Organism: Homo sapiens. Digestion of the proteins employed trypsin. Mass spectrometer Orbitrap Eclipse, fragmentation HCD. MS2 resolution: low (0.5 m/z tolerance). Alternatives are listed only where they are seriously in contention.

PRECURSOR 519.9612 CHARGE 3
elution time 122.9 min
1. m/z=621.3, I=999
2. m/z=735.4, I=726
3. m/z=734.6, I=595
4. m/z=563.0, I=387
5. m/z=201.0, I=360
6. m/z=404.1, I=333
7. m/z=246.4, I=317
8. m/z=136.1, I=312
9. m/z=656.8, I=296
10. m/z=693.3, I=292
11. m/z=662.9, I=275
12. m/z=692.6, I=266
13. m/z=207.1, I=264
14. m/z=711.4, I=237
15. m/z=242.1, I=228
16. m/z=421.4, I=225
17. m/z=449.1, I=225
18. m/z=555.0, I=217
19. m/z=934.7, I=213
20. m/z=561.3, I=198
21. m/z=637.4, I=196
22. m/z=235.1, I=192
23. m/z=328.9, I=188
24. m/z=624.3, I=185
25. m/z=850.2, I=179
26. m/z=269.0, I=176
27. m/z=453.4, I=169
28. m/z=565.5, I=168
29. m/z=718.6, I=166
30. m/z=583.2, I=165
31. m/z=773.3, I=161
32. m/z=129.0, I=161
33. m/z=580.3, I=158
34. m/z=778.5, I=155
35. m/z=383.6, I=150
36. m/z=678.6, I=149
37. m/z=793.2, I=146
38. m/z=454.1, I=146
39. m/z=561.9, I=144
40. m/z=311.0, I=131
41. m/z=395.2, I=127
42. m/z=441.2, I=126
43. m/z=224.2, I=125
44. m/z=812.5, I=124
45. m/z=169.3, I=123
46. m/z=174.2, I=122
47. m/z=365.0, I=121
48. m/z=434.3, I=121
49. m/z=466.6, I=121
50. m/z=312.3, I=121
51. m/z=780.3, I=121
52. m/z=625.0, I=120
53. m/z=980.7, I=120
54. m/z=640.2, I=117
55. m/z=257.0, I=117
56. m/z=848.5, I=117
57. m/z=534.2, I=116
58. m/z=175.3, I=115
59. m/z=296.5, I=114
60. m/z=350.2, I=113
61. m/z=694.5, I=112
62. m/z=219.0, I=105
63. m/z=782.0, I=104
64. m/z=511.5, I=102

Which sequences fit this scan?
SPVVLQSILSLMDR 0.99

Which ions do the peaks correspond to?
* 621.3 = y5
* 734.6 = y6
* 404.1 = b8-H2O²⁺ or y3-NH3
* 692.6 = b13²⁺
* 711.4 = b7
* 421.4 = y3
* 934.7 = y8
* 624.3 = b6
* 534.2 = y4

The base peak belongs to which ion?
That's y5 at m/z 621.3, in other words the last 5 residues (SLMDR), charge 1+.